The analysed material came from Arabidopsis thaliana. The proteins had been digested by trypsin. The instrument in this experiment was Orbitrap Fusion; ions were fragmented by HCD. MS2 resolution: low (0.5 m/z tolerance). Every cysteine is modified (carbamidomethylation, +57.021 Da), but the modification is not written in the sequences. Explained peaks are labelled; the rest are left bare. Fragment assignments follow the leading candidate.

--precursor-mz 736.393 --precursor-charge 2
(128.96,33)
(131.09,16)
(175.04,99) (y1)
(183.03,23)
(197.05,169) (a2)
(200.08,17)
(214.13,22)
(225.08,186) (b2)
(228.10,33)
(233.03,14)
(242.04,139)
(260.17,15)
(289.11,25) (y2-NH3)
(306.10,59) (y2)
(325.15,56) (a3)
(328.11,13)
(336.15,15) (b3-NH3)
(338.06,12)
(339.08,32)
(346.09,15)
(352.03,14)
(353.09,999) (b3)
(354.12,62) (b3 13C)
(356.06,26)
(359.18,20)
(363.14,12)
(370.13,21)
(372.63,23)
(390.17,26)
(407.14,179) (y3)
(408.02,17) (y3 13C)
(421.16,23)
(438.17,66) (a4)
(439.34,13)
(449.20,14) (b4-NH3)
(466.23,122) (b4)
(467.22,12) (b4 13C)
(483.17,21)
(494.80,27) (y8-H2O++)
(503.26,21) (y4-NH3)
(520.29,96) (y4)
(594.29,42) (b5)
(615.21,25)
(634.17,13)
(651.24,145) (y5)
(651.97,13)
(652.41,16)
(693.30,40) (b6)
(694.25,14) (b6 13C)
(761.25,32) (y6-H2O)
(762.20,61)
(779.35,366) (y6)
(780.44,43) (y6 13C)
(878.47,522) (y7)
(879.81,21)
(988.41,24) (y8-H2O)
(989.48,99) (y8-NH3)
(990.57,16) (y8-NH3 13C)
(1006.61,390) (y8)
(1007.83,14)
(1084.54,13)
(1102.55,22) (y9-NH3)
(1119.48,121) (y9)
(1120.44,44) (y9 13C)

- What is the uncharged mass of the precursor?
  Result 1470.771 Da; calc: (m/z − 1.00728) × 2.

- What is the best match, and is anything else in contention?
  * (pyro)-QLQLQVQMLTMR (confidence 99%)

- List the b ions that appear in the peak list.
  b2, b3, b4, b5 and b6.

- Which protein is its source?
  Transcription factor SPATULA (SPT, Q9FUA4), residues 245 to 256; the same sequence is also encoded elsewhere (other genes: 3).